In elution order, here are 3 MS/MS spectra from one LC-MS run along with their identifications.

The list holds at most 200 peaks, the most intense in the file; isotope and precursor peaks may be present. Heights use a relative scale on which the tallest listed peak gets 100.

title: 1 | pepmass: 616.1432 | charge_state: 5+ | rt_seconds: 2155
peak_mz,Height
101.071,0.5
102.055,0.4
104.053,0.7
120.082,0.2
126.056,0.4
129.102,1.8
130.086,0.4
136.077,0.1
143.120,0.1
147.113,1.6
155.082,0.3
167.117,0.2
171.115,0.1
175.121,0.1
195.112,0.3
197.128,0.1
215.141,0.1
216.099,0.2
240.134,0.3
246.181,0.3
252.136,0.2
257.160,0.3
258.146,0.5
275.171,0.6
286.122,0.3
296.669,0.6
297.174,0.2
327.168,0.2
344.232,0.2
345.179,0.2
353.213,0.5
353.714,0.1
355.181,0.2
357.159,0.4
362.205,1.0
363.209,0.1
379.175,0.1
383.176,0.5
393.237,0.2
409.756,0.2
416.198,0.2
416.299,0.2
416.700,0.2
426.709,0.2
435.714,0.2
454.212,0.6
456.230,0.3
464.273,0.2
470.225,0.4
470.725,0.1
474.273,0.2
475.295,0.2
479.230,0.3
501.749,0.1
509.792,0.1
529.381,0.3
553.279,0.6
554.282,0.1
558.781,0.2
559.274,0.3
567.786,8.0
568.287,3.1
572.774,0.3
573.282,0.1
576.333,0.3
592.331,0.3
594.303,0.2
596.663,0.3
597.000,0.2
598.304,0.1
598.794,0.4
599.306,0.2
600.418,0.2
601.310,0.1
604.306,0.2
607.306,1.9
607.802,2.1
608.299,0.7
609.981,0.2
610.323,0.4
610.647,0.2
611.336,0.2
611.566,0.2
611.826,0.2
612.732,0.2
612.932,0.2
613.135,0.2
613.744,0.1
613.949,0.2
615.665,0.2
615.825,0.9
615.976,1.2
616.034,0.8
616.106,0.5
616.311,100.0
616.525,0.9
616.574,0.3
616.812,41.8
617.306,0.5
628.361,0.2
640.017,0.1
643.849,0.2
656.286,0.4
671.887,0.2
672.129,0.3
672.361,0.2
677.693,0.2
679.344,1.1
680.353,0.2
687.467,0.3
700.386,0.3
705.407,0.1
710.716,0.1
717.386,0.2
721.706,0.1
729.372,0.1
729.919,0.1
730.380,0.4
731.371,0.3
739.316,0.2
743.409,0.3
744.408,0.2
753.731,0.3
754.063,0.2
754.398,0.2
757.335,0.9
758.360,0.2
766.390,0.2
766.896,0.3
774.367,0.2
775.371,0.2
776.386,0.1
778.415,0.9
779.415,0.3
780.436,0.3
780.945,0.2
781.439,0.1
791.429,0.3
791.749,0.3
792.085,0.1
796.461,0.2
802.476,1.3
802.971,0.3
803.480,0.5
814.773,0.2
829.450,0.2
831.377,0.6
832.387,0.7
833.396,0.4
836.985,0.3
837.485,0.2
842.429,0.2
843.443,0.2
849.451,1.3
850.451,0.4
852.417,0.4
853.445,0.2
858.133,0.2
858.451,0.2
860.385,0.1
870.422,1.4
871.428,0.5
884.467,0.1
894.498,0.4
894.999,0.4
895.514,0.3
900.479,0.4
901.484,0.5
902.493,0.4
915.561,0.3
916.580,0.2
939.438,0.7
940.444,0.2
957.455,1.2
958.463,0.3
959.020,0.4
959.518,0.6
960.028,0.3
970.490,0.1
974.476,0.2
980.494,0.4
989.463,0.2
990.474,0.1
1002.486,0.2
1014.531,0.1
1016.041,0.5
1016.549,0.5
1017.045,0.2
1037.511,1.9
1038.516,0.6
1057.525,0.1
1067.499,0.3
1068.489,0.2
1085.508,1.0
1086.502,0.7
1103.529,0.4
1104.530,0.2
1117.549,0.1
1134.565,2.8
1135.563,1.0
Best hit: RVHAQLLEALRNGTLDENMLDSAILKR, probability 90%
Elemental formula: C131H226N42O41S
From protein: Glutamine amidotransferase class-II (Amuc_0458, B2UNI4)
Neutral mass: 3075.680 Da
Order not shown by the fragments: R1-H3, L10-G13, L25-K26
Peak annotations: 802.476 -> y7+, 104.053 -> imm M, 296.669 -> b5++, 959.518 -> b17++ iso1, 1016.041 -> b18++, 1016.549 -> b18++ iso1, 353.213 -> b6++, 101.071 -> imm Q, 803.480 -> y7+ iso1, 959.020 -> b17++, 894.498 -> b16++, 102.055 -> imm E, 894.999 -> b16++ iso1, 753.731 -> y20+++, 915.561 -> y8+, 791.429 -> y21+++, 780.436 -> b14++, 592.331 -> b5+, 836.985 -> b15++, 960.028 -> b17++ iso2, 529.381 -> y4+, 596.663 -> b16+++, 1017.045 -> b18++ iso2, 612.732 -> precursor-NH3^5, 612.932 -> precursor-NH3^5 iso1, 837.485 -> b15++ iso1, 754.063 -> y20+++ iso1, 613.135 -> precursor-NH3^5 iso2, 393.237 -> b3+, 597.000 -> b16+++ iso1, 754.398 -> y20+++ iso2, 464.273 -> b4+, 344.232 -> y6++, 297.174 -> b5++ iso1, 474.273 -> b8++, 600.418 -> y5+, 677.693 -> b18+++, 409.756 -> b7++, 416.299 -> y3+, 509.792 -> b9++, 353.714 -> b6++ iso1, 175.121 -> y1+, 729.919 -> b13++, 710.716 -> y19+++

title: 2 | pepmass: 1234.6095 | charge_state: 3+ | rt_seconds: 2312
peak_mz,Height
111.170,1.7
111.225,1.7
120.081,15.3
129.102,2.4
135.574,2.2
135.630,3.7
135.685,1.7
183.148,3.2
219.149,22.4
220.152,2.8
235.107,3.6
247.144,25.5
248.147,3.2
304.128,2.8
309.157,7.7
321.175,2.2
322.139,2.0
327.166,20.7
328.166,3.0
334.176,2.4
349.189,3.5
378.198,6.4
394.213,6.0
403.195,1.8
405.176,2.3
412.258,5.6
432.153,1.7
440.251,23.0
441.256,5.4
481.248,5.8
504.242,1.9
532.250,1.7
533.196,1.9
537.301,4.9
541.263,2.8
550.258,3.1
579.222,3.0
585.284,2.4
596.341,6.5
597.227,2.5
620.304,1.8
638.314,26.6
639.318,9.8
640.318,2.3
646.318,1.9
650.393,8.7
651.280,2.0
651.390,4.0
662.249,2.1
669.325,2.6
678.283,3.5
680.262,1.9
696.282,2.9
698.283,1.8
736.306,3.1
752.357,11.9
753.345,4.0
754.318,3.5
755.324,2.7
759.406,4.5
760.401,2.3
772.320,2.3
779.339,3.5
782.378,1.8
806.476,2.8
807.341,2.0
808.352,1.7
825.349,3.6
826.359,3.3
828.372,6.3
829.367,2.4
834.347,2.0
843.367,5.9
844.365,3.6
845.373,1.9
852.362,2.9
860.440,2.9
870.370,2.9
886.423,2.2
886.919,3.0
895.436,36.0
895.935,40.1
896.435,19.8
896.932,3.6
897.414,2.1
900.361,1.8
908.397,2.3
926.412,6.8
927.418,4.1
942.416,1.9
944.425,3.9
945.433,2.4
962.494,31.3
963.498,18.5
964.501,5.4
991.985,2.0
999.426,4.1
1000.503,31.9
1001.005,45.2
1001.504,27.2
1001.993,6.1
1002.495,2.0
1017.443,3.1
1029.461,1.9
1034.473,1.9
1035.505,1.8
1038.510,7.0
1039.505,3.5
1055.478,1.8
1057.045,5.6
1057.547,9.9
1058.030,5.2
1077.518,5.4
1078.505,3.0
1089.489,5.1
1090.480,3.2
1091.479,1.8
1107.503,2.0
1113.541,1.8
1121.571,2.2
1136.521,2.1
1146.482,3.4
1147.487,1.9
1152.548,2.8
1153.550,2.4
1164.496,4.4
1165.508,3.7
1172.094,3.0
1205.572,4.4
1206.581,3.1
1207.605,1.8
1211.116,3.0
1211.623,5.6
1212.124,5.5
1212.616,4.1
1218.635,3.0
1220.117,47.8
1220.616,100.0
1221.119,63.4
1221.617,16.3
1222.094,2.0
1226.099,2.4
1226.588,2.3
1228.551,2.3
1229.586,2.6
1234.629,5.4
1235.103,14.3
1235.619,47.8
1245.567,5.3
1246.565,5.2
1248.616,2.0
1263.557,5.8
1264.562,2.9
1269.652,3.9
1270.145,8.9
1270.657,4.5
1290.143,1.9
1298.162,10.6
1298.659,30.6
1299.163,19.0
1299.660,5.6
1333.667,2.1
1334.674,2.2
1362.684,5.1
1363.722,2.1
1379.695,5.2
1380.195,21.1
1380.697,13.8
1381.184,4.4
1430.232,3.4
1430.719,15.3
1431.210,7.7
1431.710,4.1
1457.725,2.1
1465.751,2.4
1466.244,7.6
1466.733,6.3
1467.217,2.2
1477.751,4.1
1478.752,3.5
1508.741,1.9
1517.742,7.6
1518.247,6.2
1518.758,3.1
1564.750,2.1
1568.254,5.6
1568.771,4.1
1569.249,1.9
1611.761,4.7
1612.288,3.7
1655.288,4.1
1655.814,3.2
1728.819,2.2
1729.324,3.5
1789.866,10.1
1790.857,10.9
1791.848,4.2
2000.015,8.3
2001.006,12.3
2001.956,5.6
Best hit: FVFSSTCATYGVPTQIPIPETEKQDPINPYGSSK, probability 99%
Elemental formula: C167H253N39O54S
From protein: UDP-glucose 4-epimerase (Amuc_1125, B2UR66)
Neutral mass: 3700.807 Da
Order not shown by the fragments: F1-V2, S5-T6, P13-Q15, P17-I18, P19-E20, T21-E22, P26-I27, S32-K34
Peak annotations: 1220.616 -> y22++ iso1, 1221.119 -> y22++ iso2, 1220.117 -> y22++, 1001.005 -> y18++ iso1, 895.935 -> y16++ iso1, 895.436 -> y16++, 1000.503 -> y18++, 962.494 -> y9+, 1298.659 -> y24++ iso1, 1001.504 -> y18++ iso2, 638.314 -> y6+, 247.144 -> b2+, 440.251 -> internal-PTQI, 219.149 -> a2+, 327.166 -> internal-PTQ, 896.435 -> y16++ iso2, 1299.163 -> y24++ iso2, 963.498 -> y9+ iso1, 1221.617 -> y22++ iso3, 120.081 -> imm F, 2001.006 -> y18+ iso1, 752.357 -> y7+, 1790.857 -> y16+ iso1, 1298.162 -> y24++, 1789.866 -> y16+, 1057.547 -> y19++ iso1, 639.318 -> y6+ iso1, 1270.145 -> y23++ iso1, 2000.015 -> y18+, 309.157 -> internal-PTQ-H2O, 1466.244 -> y27++ iso1, 926.412 -> b9-H2O+, 378.198 -> y4+, 1466.733 -> y27++ iso2, 394.213 -> b3+, 843.367 -> b8+, 1263.557 -> b12+, 481.248 -> b4+, 1057.045 -> y19++, 1299.660 -> y24++ iso3, 1211.623 -> y22-NH3++, 1212.124 -> y22-NH3++ iso1, 441.256 -> internal-PTQI iso1, 964.501 -> y9+ iso2, 1077.518 -> y10+, 1245.567 -> b12-H2O+, 1246.565 -> b12-H2O+ iso1, 1379.695 -> y25++, 1089.489 -> b10-H2O+, 537.301 -> internal-PTQIP, 1270.657 -> y23++ iso2, 1164.496 -> b11+, 1205.572 -> y11+, 1791.848 -> y16+ iso2, 1212.616 -> y22-NH3++ iso2, 927.418 -> b9-H2O+ iso1, 944.425 -> b9+, 1269.652 -> y23++, 1165.508 -> b11+ iso1, 844.365 -> b8+ iso1, 235.107 -> internal-FS, 896.932 -> y16++ iso3, 825.349 -> b8-H2O+, 754.318 -> b7-H2O+, 1146.482 -> b11-H2O+, 1430.232 -> y26++, 826.359 -> b8-H2O+ iso1, 248.147 -> b2+ iso1, 1206.581 -> y11+ iso1, 550.258 -> b5-H2O+, 1211.116 -> y22-H2O++, 886.919 -> y16-NH3++, 328.166 -> internal-PTQ iso1, 1264.562 -> b12+ iso1, 304.128 -> internal-FSS-H2O, 541.263 -> y5+, 220.152 -> a2+ iso1, 755.324 -> b7-H2O+ iso1, 669.325 -> b6+, 945.433 -> b9+ iso1, 1465.751 -> y27++, 334.176 -> internal-VFS, 585.284 -> internal-PETEK, 129.102 -> y1-H2O+, 640.318 -> y6+ iso2, 772.320 -> b7+, 405.176 -> internal-PYGS, 321.175 -> y3+, 1467.217 -> b27-NH3++, 1334.674 -> y12+ iso1, 886.423 -> y16-H2O++, 1333.667 -> y12+, 991.985 -> y18-NH3++, 322.139 -> internal-FSS, 845.373 -> b8+ iso2, 1147.487 -> b11-H2O+ iso1, 1508.741 -> y28-NH3++, 620.304 -> y6-H2O+, 782.378 -> y14++

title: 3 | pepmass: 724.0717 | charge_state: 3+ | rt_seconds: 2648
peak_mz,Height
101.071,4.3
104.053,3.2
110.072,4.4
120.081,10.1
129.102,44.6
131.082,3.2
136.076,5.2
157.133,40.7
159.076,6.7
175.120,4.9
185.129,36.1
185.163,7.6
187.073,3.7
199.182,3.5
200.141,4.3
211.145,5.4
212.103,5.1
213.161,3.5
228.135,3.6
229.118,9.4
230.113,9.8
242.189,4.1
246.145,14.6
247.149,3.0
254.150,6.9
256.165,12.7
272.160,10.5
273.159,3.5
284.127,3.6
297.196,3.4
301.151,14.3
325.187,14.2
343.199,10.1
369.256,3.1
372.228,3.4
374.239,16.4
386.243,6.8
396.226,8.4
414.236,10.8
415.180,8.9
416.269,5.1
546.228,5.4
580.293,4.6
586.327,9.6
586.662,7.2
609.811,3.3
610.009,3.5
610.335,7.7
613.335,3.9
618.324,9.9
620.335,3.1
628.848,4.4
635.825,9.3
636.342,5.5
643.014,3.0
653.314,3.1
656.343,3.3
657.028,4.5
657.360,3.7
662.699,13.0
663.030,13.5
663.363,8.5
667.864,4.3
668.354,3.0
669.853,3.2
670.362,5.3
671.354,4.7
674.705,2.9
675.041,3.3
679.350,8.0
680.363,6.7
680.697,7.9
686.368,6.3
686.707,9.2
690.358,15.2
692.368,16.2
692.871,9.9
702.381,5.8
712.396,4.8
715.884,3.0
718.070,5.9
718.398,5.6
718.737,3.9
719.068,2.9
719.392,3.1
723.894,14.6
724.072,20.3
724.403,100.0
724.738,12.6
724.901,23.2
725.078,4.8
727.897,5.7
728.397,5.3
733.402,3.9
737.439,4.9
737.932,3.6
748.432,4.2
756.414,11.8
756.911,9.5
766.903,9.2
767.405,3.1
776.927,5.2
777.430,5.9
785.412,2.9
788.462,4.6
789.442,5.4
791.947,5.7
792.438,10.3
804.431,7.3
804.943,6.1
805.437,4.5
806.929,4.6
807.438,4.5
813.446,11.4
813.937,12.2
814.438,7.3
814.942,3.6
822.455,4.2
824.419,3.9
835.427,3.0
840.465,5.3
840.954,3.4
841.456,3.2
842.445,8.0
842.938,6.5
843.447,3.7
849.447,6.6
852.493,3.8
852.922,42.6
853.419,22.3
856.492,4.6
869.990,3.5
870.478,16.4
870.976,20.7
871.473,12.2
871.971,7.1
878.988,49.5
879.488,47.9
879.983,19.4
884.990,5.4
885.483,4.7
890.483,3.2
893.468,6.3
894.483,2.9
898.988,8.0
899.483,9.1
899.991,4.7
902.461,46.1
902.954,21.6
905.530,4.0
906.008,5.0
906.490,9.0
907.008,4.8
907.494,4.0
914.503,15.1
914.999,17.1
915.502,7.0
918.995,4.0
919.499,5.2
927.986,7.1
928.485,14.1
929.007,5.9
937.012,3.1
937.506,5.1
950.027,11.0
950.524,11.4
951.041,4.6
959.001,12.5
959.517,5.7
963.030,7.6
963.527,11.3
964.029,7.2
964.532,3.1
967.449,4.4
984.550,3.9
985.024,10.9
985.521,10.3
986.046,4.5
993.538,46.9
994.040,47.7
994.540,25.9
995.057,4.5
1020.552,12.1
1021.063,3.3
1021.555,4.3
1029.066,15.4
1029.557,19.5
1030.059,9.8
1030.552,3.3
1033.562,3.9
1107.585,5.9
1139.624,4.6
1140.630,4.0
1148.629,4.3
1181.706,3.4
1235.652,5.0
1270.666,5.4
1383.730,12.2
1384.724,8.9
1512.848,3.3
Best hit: LASAAPADKLRETLDMLKNI, probability 99%
Elemental formula: C94H164N26O30S
From protein: Transcription-repair-coupling factor (mfd, A0AAX0WQL0)
Neutral mass: 2169.193 Da
Order not shown by the fragments: P6-D8, K9-L14, N19-I20
Peak annotations: 878.988 -> y15++, 879.488 -> y15++ iso1, 994.040 -> y18++ iso1, 993.538 -> y18++, 157.133 -> a2+, 185.129 -> b2+, 994.540 -> y18++ iso2, 870.976 -> y15-NH3++ iso1, 724.072 -> precursor+++, 879.983 -> y15++ iso2, 914.999 -> y16++ iso1, 870.478 -> y15-NH3++, 374.239 -> y3+, 1029.066 -> y19++, 914.503 -> y16++, 246.145 -> y2+, 301.151 -> internal-ASAA, 325.187 -> b4-H2O+, 663.030 -> y18+++ iso1, 662.699 -> y18+++, 871.473 -> y15-NH3++ iso2, 1020.552 -> y19-NH3++, 950.524 -> y17++ iso1, 963.527 -> b18++ iso1, 950.027 -> y17++, 985.024 -> y18-NH3++, 414.236 -> b5+, 272.160 -> b3+, 985.521 -> y18-NH3++ iso1, 343.199 -> b4+, 230.113 -> internal-ASA, 229.118 -> y2-NH3+, 899.483 -> b17++ iso1, 663.363 -> y18+++ iso2, 396.226 -> b5-H2O+, 842.445 -> b16++, 679.350 -> b8-H2O+, 898.988 -> b17++, 963.030 -> b18++, 964.029 -> b18++ iso2, 871.971 -> y15-NH3++ iso3, 915.502 -> y16++ iso2, 254.150 -> b3-H2O+, 386.243 -> a5+, 777.430 -> b15++ iso1, 718.070 -> precursor-H2O+++, 718.398 -> precursor-H2O+++ iso1, 776.927 -> b15++, 212.103 -> internal-ASA-H2O, 906.008 -> y16-NH3++, 737.439 -> y12++, 899.991 -> b17++ iso2, 718.737 -> precursor-H2O+++ iso2, 733.402 -> y6+, 984.550 -> y18-H2O++, 228.135 -> y2-H2O+, 284.127 -> internal-PAD, 869.990 -> y15-H2O++, 104.053 -> imm M, 890.483 -> b17-NH3++, 964.532 -> b18++ iso3, 247.149 -> y2+ iso1, 719.068 -> precursor-H2O+++ iso3

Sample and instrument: The sample originates from Akkermansia muciniphila ATCC BAA-835. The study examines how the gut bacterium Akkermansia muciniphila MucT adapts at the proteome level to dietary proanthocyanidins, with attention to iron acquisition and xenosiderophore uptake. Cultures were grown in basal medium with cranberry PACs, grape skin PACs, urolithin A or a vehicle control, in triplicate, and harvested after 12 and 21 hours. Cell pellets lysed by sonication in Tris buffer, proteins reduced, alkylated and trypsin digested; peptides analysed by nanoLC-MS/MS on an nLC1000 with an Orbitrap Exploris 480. Sample details: strain: MucT (ATCC BAA-835); material: cells; medium: basal medium; treatment: vehicle control; time: 12 h. The peptides come from proteins digested with trypsin. Setup: Orbitrap Exploris 480, HCD.